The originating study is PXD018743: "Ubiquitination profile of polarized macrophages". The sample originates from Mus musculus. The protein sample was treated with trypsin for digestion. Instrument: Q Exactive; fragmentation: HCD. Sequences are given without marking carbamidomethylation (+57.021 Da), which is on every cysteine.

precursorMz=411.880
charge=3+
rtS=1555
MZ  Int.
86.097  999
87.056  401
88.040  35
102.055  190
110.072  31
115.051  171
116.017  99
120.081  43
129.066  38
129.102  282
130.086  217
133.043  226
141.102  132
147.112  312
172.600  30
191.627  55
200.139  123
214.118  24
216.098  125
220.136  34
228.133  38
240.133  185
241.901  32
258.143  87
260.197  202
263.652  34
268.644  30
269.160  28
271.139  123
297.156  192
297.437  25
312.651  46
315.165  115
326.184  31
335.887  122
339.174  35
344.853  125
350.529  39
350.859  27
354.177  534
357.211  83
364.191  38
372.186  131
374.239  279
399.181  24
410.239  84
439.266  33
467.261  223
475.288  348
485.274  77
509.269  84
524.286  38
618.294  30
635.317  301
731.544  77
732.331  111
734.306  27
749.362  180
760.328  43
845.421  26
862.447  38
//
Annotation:
immonium L/I	86.097
b2-H2O+	354.177
immonium N	87.056
y4+	475.288
y1+	147.112
y5+	635.317
y1-H2O+	129.102
y3+	374.239
immonium C(cam)	133.043
b3-H2O+	467.261
y1-NH3+	130.086
y2+	260.197
a1+	102.055
y6+	749.362
b2+	372.186
int TN	216.098
int IN-CO	200.139
y6-NH3+	732.331
y3-NH3+	357.211
b3+	485.274
y7+	862.447
int IN	228.133
y5-NH3+	618.294
y7-NH3+	845.421
Match: EK[GG]INCTNLK
P(correct): 99%
Modifications: a diglycine remnant of ubiquitin on K2
Formula: C50H88N16O18S
Calculated monoisotopic mass: 1232.6183 Da
Explained intensity: 69%
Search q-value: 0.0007
Precursor neutral mass: 1232.618 Da
Residues the ladder does not order: E1-K2